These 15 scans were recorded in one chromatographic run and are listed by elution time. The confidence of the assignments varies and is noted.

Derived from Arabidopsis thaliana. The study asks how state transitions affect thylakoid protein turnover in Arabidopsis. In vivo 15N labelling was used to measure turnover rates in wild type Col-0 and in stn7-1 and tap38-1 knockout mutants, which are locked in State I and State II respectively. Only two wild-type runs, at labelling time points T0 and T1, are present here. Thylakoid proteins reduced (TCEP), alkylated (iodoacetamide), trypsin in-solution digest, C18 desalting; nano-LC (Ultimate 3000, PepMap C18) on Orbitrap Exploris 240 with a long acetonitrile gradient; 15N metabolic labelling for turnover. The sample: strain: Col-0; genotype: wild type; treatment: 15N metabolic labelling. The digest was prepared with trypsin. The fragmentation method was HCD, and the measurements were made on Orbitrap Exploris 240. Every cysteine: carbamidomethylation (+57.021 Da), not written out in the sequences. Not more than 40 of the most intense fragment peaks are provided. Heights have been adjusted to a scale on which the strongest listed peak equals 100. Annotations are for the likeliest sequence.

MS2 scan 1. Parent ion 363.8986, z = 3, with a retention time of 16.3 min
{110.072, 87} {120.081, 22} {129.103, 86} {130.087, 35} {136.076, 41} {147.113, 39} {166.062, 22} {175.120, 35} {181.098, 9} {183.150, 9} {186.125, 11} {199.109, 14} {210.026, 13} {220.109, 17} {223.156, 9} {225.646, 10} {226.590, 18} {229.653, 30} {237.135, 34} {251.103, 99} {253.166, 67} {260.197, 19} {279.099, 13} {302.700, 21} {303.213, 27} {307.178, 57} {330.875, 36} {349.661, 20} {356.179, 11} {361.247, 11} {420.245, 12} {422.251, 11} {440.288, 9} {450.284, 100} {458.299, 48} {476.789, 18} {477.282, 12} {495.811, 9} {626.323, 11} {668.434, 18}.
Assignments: 147.113 -> y1 +K | 260.197 -> y2 +I | 361.247 -> y3 +T | 458.299 -> y4 +P | 229.653 -> y4²⁺ | 668.434 -> y6 +PL | 495.811 -> y9²⁺ +HGK | 330.875 -> y9³⁺ | 237.135 -> b2 +VH | 422.251 -> b4 +GK | 129.103 -> y1-H2O | 130.087 -> y1-NH3 | 440.288 -> y4-H2O | 110.072 -> H immonium
Top candidate: VHGKPLPTIK - high, 99%

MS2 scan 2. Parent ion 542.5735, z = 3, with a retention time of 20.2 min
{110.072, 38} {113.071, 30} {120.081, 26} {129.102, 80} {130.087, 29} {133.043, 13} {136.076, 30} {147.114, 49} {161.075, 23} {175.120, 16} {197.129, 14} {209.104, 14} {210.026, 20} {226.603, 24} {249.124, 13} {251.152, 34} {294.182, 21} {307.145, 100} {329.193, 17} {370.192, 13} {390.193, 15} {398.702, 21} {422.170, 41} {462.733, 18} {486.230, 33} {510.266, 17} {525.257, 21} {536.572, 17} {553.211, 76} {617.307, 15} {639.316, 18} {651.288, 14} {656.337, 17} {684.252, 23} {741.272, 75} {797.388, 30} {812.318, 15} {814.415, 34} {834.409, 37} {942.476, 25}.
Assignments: 147.114 -> y1 +K | 307.145 -> y2 +C | 422.170 -> y3 +D | 553.211 -> y4 +M | 684.252 -> y5 +M | 741.272 -> y6 +G | 812.318 -> y7 +A | 656.337 -> b5 | 814.415 -> b7 +TG | 942.476 -> b9 +AG | 129.102 -> y1-H2O | 130.087 -> y1-NH3 | 510.266 -> b4-NH3 | 639.316 -> b5-NH3 | 370.192 -> b6-H2O²⁺ | 797.388 -> b7-NH3 | 398.702 -> b7-H2O²⁺ | 462.733 -> b9-H2O²⁺ | 651.288 -> b12-H2O²⁺ | 536.572 -> prec-H2O³⁺ | 133.043 -> C(cam) immonium
Top candidate: QLREETGAGMMDCK - high, 99%

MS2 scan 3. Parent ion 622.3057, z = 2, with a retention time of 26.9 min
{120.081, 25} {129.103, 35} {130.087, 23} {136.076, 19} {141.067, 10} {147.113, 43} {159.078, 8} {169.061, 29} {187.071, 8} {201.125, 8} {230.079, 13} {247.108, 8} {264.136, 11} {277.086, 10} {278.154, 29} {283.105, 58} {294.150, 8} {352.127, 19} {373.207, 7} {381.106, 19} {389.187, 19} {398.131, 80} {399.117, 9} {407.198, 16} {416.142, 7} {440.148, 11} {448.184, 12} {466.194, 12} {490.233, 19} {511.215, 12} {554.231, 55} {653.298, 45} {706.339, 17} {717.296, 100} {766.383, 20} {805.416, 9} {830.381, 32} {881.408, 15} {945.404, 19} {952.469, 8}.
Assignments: 147.113 -> y1 +K | 706.339 -> y8 | 805.416 -> y9 +V | 952.469 -> y10 +F | 129.103 -> y1-H2O | 130.087 -> y1-NH3 | 264.136 -> a2 | 120.081 -> F immonium | 136.076 -> Y immonium
Top candidate: QYFVSSDVGGGK - fairly high, 90%

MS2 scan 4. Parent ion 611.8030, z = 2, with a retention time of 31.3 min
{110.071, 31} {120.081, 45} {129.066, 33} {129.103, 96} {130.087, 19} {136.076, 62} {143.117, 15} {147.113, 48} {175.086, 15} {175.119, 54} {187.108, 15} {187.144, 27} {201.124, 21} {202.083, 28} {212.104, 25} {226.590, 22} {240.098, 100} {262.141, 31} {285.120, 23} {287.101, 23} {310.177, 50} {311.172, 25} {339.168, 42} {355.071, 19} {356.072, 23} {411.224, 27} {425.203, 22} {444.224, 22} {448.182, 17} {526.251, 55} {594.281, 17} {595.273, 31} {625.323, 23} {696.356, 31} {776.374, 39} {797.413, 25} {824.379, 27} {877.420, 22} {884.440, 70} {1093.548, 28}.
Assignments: 147.113 -> y1 +K | 262.141 -> y2 +D | 425.203 -> y3 +Y | 526.251 -> y4 +T | 625.323 -> y5 +V | 696.356 -> y6 +A | 797.413 -> y7 +T | 884.440 -> y8 +S | 240.098 -> b2 +[Gln->pyro-Glu]-QQ | 339.168 -> b3 +V | 129.103 -> y1-H2O | 130.087 -> y1-NH3 | 1093.548 -> y10-H2O | 212.104 -> a2 | 311.172 -> a3 | 187.108 -> int(VS) | 201.124 -> int(VT) | 136.076 -> Y immonium
Top candidate: [Gln->pyro-Glu]-QQVSTAVTYDK - high, 99%

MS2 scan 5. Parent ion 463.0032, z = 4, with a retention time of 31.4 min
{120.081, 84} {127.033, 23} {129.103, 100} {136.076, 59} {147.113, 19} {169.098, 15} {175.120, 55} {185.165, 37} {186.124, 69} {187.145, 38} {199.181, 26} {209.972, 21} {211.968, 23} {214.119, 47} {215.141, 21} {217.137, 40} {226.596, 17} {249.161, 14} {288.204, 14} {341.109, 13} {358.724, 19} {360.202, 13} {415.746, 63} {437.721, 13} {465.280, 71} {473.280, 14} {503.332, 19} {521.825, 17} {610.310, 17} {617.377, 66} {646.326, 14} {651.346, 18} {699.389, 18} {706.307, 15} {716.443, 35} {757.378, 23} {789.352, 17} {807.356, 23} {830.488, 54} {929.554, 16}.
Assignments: 175.120 -> y1 +R | 503.332 -> y4 +SIK | 617.377 -> y5 +N | 716.443 -> y6 +V | 358.724 -> y6²⁺ | 830.488 -> y7 +N | 415.746 -> y7²⁺ | 929.554 -> y8 +V | 465.280 -> y8²⁺ | 521.825 -> y9²⁺ +L | 186.124 -> b2 +GK | 706.307 -> b6 | 807.356 -> b7 +T | 169.098 -> b2-NH3 | 789.352 -> b7-H2O | 187.145 -> int(TL-CO) | 214.119 -> int(VN) | 215.141 -> int(TL) | 120.081 -> F immonium
Top candidate: GKFDEETLVNVNSIKR - high, 99%

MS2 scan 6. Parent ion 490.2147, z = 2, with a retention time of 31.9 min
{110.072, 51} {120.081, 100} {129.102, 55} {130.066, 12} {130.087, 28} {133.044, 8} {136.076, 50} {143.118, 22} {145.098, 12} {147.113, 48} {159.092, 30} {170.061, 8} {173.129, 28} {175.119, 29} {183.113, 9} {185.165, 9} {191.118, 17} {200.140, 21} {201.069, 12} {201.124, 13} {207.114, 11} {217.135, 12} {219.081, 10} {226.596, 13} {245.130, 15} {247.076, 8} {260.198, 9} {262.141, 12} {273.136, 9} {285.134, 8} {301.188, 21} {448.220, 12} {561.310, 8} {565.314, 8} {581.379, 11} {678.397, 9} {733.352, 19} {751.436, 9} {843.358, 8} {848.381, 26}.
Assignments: 147.113 -> y1 +K | 262.141 -> y2 +D | 448.220 -> y3 +W | 561.310 -> y4 +L | 733.352 -> y6 +GD | 848.381 -> y7 +D | 247.076 -> b2 +MD | 129.102 -> y1-H2O | 130.087 -> y1-NH3 | 219.081 -> a2 | 159.092 -> W immonium
Top candidate: MDGDLWDK - high, 99%

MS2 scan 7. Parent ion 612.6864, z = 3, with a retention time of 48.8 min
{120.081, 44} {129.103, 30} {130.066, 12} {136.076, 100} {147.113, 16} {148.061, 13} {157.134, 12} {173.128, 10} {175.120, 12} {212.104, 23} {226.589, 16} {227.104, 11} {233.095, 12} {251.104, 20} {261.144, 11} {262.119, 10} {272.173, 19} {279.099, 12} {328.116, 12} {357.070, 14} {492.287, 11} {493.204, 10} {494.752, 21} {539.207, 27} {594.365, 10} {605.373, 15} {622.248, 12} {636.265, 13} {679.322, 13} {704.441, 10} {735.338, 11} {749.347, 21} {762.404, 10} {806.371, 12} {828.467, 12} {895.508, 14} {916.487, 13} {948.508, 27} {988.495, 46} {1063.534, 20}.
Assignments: 175.120 -> y1 +R | 272.173 -> y2 +P | 828.467 -> y7 | 895.508 -> b8
Top candidate: RPVILNSDLDSQLIPR - fairly high, 90%

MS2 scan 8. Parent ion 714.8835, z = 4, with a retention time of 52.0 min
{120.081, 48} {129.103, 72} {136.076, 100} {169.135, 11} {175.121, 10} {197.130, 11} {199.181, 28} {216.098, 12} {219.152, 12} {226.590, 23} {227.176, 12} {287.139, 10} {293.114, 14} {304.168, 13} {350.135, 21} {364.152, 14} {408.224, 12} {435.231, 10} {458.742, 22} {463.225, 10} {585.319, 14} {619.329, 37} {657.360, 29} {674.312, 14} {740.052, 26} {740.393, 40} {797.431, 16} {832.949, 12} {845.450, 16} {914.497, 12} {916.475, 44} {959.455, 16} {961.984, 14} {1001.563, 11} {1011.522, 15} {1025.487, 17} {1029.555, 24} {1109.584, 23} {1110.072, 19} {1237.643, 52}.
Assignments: 657.360 -> y7 | 1237.643 -> y13 | 619.329 -> y13²⁺ | 797.431 -> y16²⁺ +DLK | 832.949 -> y17²⁺ +A | 585.319 -> b5 | 916.475 -> b8 +PYA | 458.742 -> b8²⁺ | 1029.555 -> b9 +I | 129.103 -> y1-H2O | 740.393 -> y8-H2O | 1001.563 -> a9 | 350.135 -> int(YAD) | 136.076 -> Y immonium
Top candidate: MRPLSPYAIYADLKPPTSPTPASTGPK - fairly high, 90%

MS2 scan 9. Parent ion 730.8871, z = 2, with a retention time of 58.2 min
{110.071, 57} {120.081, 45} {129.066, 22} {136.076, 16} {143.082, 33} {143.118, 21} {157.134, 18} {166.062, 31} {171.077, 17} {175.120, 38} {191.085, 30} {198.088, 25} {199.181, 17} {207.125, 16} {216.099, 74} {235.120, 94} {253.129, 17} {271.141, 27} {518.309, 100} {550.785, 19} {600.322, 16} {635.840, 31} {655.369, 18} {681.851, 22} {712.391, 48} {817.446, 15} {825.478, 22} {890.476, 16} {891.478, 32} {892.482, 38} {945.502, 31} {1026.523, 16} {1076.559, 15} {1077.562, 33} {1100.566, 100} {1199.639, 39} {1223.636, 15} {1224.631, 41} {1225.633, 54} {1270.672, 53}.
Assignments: 175.120 -> y1 +R | 817.446 -> y7 | 945.502 -> y8 +Q | 1199.639 -> b11
Top candidate: EATTLQELLEASR - fairly high, 90%

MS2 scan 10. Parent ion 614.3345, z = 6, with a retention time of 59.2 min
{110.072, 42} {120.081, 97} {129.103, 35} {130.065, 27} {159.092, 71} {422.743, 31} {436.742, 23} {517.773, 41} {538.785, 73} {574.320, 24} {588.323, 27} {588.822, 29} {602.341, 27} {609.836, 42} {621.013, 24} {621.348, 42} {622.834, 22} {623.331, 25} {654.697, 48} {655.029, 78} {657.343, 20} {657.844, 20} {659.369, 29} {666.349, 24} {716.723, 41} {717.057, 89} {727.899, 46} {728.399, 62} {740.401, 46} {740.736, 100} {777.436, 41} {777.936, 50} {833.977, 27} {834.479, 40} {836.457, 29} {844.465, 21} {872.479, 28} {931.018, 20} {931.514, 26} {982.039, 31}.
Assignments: 517.773 -> y9²⁺ | 574.320 -> y10²⁺ +I | 609.836 -> y11²⁺ +A | 659.369 -> y12²⁺ +V | 727.899 -> y13²⁺ +H | 777.436 -> y14²⁺ +V | 833.977 -> y15²⁺ +L | 931.018 -> y17²⁺ +GH | 621.013 -> y17³⁺ | 654.697 -> y18³⁺ +T | 716.723 -> y19³⁺ +W | 740.401 -> y20³⁺ +A | 872.479 -> b8 | 436.742 -> b8²⁺ | 538.785 -> b10²⁺ +FG | 588.323 -> b11²⁺ +V | 622.834 -> b12-H2O²⁺ | 623.331 -> b12-NH3²⁺ | 666.349 -> b13-H2O²⁺ | 110.072 -> H immonium | 120.081 -> F immonium | 159.092 -> W immonium | 588.822 -> b11²⁺ iso1 | 621.348 -> y17³⁺ iso1 | 655.029 -> y18³⁺ iso1 | 717.057 -> y19³⁺ iso1 | 728.399 -> y13²⁺ iso1 | 740.736 -> y20³⁺ iso1 | 777.936 -> y14²⁺ iso1 | 834.479 -> y15²⁺ iso1 | 931.514 -> y17²⁺ iso1
Top candidate: LNHHLSGLFGVSSLAWTGHLVHVAIPASRGEYVR - fairly high, 90%

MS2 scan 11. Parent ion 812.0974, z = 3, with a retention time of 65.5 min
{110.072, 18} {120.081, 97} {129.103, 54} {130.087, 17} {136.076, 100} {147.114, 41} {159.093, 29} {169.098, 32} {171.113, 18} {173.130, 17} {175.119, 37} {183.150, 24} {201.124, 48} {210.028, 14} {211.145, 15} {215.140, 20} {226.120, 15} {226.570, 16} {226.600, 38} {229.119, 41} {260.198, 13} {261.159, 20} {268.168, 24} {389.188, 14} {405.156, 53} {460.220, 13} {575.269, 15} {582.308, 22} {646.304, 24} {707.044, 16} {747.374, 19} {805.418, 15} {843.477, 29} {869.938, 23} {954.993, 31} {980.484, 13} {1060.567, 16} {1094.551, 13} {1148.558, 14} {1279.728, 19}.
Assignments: 147.114 -> y1 +K | 260.198 -> y2 +L | 805.418 -> y15²⁺ | 869.938 -> y16²⁺ +E | 954.993 -> y18²⁺ +GI | 707.044 -> y20³⁺ +PL | 229.119 -> b2 +VE | 129.103 -> y1-H2O | 130.087 -> y1-NH3 | 201.124 -> a2 | 268.168 -> int(PLG) | 110.072 -> H immonium
Top candidate: VESPLGIEGCLPNHSGDVISLLK - fairly high, 90%

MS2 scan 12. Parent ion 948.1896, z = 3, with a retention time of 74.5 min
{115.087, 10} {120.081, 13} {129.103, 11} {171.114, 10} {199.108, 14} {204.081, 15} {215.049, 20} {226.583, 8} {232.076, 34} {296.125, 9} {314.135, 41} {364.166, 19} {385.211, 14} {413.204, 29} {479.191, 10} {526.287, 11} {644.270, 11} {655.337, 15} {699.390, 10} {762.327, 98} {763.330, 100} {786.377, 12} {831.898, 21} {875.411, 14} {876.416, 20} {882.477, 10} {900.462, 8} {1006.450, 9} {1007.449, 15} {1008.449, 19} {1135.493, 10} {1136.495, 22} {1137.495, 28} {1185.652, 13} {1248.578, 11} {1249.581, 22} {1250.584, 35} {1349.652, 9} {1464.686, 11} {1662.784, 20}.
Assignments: 882.477 -> y8 | 1185.652 -> y11 +GFV | 699.390 -> b13²⁺ | 129.103 -> y1-H2O | 120.081 -> F immonium
Top candidate: EKELANGRLAMLAFLGFVVQHNVTGK - low, 60%

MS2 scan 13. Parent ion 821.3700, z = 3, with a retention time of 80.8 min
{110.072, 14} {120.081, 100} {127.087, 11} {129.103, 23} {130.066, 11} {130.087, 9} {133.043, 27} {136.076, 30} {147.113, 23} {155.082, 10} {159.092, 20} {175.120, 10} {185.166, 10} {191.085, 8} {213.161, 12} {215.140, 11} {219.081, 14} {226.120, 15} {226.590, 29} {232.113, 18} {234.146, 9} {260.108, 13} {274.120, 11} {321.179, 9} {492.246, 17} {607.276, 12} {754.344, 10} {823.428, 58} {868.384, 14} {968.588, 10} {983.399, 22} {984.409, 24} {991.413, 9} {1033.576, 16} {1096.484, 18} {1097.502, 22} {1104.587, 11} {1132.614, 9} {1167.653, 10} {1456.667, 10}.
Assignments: 147.113 -> y1 +K | 234.146 -> y2 +S | 321.179 -> y3 +S | 492.246 -> y5 +GN | 607.276 -> y6 +D | 754.344 -> y7 +F | 868.384 -> y8 +N | 983.399 -> y9 +D | 1096.484 -> y10 +L | 129.103 -> y1-H2O | 130.087 -> y1-NH3 | 274.120 -> b3-H2O | 991.413 -> b10-NH3 | 120.081 -> F immonium | 133.043 -> C(cam) immonium | 984.409 -> y9 iso1
Top candidate: GSFSDAENTVVCVLDNFDGNSSK - fairly high, 90%

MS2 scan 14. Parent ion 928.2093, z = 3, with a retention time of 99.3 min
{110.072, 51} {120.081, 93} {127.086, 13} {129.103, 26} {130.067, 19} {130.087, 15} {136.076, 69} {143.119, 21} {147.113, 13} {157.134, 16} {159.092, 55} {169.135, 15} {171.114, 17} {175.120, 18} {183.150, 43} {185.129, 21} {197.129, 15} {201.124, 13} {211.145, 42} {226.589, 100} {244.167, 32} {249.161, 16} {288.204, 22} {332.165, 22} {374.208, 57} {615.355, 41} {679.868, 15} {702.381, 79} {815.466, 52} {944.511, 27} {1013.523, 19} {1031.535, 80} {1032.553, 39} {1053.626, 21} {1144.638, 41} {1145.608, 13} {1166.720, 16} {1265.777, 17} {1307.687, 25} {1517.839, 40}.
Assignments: 175.120 -> y1 +R | 288.204 -> y2 +I | 615.355 -> y5 +PTE | 702.381 -> y6 +S | 815.466 -> y7 +I | 944.511 -> y8 +E | 1031.535 -> y9 +S | 1144.638 -> y10 +I | 1307.687 -> y11 +Y | 1517.839 -> y13 +PL | 1053.626 -> b12 | 1166.720 -> b13 +I | 1265.777 -> b14 +V | 1013.523 -> y9-H2O | 143.119 -> int(GI-CO) | 157.134 -> int(LA-CO) | 169.135 -> int(VP-CO) | 171.114 -> int(GI) | 183.150 -> int(PL-CO) | 185.129 -> int(LA) | 197.129 -> int(VP) | 201.124 -> int(IS) | 211.145 -> int(PL) | 374.208 -> int(PLY) | 136.076 -> Y immonium
Top candidate: LLAGIGIGISSAIVPLYISEISPTEIR - fairly high, 90%

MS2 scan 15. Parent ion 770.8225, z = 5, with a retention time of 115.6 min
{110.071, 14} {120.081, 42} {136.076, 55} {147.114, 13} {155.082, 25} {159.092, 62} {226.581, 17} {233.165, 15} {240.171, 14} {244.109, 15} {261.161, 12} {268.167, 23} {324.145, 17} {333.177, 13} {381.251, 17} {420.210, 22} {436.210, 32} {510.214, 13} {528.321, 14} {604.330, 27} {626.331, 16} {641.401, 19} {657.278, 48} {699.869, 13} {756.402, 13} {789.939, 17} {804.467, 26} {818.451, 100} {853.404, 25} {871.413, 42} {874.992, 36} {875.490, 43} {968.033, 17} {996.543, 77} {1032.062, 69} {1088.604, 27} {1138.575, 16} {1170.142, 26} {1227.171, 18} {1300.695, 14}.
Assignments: 147.114 -> y1 +K | 333.177 -> y3 +GE | 420.210 -> y4 +S | 604.330 -> y6 +AI | 789.939 -> y14²⁺ | 818.451 -> y15²⁺ +G | 874.992 -> y16²⁺ +I | 968.033 -> y17²⁺ +W | 996.543 -> y18²⁺ +G | 1032.062 -> y19²⁺ +A | 1088.604 -> y20²⁺ +I | 1170.142 -> y21²⁺ +Y | 324.145 -> b2 +HW | 510.214 -> b4 +GE | 657.278 -> b5 +F | 871.413 -> b7 +IT | 436.210 -> b7²⁺ | 1138.575 -> b10 +PGI | 626.331 -> b11²⁺ +L | 699.869 -> b12²⁺ +F | 756.402 -> b13²⁺ +L | 853.404 -> b7-H2O | 155.082 -> int(PG) | 233.165 -> int(FI-CO) | 244.109 -> int(WG) | 261.161 -> int(FI) | 268.167 -> int(PGI) | 381.251 -> int(PGIL) | 528.321 -> int(PGILF) | 641.401 -> int(PGILFL) | 110.071 -> H immonium | 120.081 -> F immonium | 136.076 -> Y immonium | 159.092 -> W immonium | 875.490 -> y16²⁺ iso1
Top candidate: HWGEFITPGILFLYIAGWIGWVGRSYLIAISGEK - high, 99%